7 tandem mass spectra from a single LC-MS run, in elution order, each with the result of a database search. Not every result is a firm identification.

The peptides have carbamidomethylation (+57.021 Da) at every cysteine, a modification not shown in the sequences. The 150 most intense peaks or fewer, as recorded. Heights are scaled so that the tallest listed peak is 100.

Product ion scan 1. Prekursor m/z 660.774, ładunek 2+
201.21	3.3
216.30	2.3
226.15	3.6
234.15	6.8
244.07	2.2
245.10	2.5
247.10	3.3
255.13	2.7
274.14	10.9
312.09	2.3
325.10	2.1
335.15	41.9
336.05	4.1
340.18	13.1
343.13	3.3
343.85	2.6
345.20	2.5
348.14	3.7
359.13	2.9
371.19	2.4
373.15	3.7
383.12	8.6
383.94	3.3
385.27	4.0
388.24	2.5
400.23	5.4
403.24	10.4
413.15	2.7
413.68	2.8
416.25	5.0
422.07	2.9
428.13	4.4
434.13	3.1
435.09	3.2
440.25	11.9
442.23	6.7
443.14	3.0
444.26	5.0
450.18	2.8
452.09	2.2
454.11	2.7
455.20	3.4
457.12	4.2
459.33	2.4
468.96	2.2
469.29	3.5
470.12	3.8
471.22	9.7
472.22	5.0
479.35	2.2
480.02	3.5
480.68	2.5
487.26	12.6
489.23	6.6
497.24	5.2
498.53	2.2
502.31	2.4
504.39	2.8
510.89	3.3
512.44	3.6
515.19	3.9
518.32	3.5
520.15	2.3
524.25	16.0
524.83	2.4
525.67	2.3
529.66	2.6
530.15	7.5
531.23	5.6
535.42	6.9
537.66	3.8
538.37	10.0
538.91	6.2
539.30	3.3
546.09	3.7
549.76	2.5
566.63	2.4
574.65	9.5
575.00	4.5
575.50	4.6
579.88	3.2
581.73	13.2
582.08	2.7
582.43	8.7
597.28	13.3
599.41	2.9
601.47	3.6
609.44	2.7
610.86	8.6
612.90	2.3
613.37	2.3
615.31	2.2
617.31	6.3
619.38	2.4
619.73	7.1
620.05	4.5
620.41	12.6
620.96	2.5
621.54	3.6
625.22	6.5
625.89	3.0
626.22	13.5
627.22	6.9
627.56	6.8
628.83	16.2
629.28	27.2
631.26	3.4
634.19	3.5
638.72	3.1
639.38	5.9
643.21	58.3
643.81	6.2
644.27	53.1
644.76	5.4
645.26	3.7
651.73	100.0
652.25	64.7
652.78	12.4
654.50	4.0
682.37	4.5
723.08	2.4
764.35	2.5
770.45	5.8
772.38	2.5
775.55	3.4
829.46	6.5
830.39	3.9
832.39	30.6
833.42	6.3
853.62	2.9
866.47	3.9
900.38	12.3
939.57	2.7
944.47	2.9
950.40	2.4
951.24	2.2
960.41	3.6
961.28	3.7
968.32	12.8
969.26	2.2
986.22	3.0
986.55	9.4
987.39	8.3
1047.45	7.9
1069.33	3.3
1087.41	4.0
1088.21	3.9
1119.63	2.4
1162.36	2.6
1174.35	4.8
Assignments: nothing assigned
Proposed sequence: no reliable match
Neutral mass: 1319.533 Da

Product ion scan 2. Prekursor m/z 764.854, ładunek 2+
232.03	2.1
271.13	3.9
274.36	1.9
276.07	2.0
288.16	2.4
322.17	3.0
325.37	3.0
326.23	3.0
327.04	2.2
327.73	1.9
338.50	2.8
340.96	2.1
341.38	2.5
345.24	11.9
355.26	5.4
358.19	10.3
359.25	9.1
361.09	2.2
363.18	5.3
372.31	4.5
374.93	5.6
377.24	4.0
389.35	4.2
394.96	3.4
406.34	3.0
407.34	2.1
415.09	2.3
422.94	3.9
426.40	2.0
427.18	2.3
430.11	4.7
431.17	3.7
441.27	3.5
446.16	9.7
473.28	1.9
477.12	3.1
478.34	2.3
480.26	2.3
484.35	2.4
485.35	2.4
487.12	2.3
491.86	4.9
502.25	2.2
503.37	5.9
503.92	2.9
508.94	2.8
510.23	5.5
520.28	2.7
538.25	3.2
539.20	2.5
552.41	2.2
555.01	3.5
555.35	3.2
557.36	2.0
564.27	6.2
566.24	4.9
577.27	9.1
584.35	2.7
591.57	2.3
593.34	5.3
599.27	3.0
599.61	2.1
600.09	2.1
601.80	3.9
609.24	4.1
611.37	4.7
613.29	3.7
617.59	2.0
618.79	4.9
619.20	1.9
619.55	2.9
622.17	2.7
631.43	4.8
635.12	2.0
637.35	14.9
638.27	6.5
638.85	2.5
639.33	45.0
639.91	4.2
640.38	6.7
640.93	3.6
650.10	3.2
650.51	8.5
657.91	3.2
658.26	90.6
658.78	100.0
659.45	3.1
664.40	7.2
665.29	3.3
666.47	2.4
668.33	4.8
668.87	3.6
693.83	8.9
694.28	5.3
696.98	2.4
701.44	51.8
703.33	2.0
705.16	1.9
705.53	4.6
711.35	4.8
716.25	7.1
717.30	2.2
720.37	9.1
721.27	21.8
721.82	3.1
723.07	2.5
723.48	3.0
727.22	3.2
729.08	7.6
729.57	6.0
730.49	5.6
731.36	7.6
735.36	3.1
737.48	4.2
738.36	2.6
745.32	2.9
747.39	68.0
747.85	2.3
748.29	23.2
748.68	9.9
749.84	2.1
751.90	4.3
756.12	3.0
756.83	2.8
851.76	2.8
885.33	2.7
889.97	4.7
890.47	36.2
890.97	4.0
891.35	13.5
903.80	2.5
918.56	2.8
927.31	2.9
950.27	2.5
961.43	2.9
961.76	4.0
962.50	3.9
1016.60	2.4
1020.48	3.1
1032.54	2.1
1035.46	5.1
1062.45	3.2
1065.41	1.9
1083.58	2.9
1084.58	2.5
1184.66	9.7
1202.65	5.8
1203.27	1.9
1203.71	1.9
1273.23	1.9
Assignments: nothing assigned
Proposed sequence: unassigned
Neutral mass: 1527.693 Da

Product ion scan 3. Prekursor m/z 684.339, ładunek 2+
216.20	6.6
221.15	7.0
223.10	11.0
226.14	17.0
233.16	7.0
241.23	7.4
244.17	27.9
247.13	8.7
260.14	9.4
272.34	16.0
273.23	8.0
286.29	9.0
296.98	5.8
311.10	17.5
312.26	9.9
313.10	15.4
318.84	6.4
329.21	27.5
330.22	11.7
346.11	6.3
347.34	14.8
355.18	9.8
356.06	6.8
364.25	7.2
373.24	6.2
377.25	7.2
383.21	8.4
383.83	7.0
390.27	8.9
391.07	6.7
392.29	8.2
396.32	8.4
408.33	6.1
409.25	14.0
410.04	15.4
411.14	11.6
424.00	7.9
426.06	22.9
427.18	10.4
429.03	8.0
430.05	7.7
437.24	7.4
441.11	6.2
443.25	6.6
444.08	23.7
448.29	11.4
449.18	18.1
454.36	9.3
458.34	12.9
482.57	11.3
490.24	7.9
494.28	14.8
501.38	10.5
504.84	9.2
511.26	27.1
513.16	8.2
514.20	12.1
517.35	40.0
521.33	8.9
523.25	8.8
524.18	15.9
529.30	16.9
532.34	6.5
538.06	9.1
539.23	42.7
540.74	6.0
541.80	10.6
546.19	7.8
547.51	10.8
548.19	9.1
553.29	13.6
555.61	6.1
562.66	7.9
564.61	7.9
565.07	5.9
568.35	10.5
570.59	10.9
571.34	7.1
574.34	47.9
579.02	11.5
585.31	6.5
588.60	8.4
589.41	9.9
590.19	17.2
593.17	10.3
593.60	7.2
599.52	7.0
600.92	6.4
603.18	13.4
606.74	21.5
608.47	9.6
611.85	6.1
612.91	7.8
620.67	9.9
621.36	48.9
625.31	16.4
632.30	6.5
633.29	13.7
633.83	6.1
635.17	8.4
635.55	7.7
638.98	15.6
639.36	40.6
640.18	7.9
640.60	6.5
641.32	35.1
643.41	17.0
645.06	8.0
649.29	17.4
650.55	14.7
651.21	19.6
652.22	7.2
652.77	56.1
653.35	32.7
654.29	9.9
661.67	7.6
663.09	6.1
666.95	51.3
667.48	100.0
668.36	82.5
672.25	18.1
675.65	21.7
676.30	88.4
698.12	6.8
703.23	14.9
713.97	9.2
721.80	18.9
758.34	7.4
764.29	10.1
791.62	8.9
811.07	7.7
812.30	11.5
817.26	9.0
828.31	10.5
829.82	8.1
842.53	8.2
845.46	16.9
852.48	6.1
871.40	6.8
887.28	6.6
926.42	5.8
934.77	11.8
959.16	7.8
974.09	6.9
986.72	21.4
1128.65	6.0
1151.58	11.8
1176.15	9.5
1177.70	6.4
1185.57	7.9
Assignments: nothing assigned
Proposed sequence: no peptide assigned
Neutral mass: 1366.663 Da

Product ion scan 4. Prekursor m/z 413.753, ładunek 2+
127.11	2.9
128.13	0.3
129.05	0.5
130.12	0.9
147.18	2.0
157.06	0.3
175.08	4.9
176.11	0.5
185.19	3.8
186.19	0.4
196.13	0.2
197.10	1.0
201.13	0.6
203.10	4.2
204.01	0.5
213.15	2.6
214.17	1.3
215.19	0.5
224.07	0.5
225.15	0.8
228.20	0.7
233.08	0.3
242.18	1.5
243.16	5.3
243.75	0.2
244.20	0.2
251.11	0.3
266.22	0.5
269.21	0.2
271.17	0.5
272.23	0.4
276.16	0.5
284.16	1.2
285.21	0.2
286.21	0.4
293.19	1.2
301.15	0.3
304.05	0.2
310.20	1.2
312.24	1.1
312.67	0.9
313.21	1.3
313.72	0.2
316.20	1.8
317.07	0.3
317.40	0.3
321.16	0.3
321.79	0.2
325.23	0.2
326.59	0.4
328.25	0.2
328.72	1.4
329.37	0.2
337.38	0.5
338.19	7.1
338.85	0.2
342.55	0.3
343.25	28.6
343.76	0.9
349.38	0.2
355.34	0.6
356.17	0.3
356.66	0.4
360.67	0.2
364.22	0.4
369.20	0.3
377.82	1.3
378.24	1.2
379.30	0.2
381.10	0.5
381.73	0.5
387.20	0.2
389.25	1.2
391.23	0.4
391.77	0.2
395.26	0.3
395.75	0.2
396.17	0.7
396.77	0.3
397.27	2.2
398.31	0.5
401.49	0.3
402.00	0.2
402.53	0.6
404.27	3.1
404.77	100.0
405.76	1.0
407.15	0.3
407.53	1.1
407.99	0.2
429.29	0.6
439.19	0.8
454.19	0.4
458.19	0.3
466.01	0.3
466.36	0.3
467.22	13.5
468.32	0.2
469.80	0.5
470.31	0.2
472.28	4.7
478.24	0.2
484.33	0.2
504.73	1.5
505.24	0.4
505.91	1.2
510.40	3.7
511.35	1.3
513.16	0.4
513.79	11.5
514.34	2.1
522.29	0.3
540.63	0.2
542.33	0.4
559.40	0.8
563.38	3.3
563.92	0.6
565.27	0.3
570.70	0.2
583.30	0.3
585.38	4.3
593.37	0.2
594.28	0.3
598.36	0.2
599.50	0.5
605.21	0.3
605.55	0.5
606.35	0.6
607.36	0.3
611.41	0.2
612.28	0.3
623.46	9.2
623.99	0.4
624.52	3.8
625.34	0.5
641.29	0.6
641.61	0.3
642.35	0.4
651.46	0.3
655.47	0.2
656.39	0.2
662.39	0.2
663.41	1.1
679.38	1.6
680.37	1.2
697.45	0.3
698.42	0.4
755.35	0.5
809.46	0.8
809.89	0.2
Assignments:
- 147.18: y(1) +K
- 343.25: y(3) +PV
- 472.28: y(4) +E
- 585.38: y(5) +L
- 338.19: b(3)-NH3
- 467.22: b(4)-NH3
- 563.38: b(5)-H2O
- 404.77: prec-H2O 2+
- 468.32: b(4)-NH3 M+1
Proposed sequence: QLLEPVK
Assignment confidence: 65%
Not ruled out: none in contention
Neutral mass: 825.491 Da

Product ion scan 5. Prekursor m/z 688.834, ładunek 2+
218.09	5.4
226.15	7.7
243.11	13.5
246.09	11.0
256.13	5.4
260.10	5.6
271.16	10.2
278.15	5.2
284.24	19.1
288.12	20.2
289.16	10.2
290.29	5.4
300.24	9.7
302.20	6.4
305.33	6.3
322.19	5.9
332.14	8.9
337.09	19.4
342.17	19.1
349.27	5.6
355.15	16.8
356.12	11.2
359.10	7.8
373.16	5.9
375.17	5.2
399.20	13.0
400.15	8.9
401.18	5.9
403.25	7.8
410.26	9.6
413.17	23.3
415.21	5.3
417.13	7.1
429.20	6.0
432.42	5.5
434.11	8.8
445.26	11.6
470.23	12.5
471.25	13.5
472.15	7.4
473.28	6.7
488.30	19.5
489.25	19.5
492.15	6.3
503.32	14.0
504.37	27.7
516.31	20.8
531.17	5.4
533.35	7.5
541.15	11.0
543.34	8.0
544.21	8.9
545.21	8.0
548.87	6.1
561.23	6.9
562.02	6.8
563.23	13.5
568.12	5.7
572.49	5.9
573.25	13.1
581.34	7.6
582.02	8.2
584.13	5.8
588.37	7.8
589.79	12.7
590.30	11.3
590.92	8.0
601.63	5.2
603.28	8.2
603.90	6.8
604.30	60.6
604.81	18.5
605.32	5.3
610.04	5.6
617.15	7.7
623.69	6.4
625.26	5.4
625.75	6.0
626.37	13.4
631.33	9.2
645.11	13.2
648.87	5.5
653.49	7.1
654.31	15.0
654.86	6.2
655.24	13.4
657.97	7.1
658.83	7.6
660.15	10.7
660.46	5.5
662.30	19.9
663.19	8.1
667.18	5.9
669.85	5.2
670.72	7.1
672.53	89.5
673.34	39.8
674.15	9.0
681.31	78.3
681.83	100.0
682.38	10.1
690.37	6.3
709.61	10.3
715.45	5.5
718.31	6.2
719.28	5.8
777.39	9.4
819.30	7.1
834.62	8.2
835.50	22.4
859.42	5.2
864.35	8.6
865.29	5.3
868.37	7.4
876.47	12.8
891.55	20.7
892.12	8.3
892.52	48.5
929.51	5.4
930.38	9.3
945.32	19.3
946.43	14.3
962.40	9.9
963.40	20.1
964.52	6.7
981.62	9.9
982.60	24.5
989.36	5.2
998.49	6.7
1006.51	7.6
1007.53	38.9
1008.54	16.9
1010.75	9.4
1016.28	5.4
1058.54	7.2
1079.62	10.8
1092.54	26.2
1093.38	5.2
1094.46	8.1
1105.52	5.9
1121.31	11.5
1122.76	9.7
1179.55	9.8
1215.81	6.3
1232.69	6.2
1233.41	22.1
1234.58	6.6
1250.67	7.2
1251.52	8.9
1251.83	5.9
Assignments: nothing assigned
Proposed sequence: unidentified
Neutral mass: 1375.653 Da

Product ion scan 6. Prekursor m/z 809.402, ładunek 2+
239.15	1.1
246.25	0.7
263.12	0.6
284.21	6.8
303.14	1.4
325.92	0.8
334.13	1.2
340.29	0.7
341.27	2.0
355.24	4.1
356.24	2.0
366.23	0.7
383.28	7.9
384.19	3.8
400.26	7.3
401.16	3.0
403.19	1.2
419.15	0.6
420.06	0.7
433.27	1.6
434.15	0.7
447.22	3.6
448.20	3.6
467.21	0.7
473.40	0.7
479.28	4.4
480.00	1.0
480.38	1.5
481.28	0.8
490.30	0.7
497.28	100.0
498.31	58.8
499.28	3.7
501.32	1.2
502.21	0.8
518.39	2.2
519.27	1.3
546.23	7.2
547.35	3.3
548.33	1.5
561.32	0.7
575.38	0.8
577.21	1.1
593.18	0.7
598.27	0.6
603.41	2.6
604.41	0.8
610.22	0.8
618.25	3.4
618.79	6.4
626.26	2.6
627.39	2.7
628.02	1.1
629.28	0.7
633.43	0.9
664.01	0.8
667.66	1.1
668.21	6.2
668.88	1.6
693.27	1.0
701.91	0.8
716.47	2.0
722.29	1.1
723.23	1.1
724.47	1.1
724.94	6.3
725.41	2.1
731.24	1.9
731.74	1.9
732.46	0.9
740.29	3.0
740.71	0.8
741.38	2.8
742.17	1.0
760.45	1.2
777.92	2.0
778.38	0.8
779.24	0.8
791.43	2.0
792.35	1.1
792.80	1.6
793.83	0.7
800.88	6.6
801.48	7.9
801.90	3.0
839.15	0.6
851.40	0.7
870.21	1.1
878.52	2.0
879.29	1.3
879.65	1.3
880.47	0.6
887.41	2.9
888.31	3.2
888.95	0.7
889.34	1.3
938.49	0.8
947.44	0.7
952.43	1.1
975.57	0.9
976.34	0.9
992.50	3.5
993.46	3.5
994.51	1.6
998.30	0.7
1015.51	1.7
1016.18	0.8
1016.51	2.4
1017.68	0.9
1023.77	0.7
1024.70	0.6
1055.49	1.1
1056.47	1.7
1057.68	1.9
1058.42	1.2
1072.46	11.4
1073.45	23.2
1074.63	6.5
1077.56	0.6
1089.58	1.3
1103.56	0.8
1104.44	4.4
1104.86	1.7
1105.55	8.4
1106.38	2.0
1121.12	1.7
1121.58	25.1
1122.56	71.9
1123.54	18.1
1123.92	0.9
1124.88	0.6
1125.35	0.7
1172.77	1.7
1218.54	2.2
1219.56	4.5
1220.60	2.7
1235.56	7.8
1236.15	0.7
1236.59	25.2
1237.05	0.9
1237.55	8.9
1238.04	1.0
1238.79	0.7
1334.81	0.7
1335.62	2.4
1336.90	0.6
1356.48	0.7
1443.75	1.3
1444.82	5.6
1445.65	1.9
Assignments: nothing assigned
Proposed sequence: unknown
Neutral mass: 1616.789 Da

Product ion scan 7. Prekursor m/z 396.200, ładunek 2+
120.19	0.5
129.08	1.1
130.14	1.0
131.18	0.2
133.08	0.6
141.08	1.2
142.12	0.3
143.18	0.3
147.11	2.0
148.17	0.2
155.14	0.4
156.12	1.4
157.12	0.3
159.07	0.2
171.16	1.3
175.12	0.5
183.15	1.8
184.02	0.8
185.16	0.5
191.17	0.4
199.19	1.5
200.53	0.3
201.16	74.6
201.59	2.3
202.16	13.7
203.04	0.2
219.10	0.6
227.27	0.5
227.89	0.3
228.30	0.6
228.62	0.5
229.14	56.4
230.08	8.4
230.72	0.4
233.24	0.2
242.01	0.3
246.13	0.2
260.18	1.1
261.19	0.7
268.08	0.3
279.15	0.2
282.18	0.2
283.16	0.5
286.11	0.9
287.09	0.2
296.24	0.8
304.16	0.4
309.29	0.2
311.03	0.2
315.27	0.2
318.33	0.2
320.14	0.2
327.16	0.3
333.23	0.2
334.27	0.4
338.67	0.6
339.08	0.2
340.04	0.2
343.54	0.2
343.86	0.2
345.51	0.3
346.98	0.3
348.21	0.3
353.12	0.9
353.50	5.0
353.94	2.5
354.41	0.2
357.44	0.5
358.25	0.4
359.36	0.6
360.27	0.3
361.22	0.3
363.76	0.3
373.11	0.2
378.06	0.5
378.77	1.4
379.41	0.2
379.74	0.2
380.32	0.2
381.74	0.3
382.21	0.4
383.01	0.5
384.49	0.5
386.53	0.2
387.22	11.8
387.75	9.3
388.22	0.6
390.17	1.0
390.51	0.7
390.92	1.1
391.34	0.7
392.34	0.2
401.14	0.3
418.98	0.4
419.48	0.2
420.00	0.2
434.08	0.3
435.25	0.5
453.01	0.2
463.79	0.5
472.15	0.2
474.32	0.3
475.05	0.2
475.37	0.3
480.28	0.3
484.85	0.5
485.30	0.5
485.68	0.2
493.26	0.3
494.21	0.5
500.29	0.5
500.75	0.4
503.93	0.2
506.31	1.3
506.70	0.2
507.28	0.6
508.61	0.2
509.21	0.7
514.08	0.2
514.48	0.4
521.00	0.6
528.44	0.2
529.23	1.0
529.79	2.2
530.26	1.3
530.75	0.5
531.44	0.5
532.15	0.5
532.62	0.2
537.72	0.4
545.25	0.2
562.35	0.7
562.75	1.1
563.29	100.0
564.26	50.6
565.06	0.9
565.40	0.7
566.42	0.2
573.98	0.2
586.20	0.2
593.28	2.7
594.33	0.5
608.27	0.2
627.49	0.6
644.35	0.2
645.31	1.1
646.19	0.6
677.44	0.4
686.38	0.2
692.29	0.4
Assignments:
- 563.29: y(5)
- 229.14: b(2) +DI
- 201.16: a(2)
- 387.22: prec-H2O 2+
Proposed sequence: DIGDMLK
Assignment confidence: 90%
Not ruled out: none in contention
Intensity explained: 60%
Backbone bonds with an ion: 1 of 6
Protein: Uncharacterized protein (AB1Y20_001583, A0AB34KC29)
Position in protein: 166-172
Protein's organism: Prymnesium parvum
Neutral mass: 790.385 Da

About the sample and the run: Taxonomy: Prymnesium parvum. Experimental condition: strain: 12B1; material: lyophilized cell pellet; extract: tryptic peptides (urea/SDS lysate). Digestion was done with trypsin. Spectra were recorded on Orbitrap Fusion using CID fragmentation. Fragment m/z values are accurate only to about 0.5.